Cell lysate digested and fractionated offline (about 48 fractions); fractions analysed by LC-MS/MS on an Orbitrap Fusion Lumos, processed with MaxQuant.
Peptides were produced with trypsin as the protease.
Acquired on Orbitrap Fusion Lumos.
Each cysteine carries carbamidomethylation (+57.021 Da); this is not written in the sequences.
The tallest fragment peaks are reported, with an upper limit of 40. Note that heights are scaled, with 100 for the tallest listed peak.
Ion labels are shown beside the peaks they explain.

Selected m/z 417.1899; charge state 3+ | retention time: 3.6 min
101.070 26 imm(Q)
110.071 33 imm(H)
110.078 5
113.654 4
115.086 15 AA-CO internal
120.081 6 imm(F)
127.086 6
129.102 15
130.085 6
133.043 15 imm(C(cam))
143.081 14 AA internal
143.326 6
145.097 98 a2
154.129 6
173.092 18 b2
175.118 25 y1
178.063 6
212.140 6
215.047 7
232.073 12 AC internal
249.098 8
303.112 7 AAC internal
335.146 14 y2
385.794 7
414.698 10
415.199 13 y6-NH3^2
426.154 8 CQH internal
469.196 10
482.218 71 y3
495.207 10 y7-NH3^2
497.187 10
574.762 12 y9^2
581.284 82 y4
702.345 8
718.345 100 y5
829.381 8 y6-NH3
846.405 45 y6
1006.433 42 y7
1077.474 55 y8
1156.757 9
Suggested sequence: TAACQHVFCR
Match probability: 99%
PTMs: only the fixed ones; Formula: C51H80N18O15S2; Monoisotopic mass: 1248.5492 Da; Intensity explained: 85%; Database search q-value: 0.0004; Neutral mass: 1248.548 Da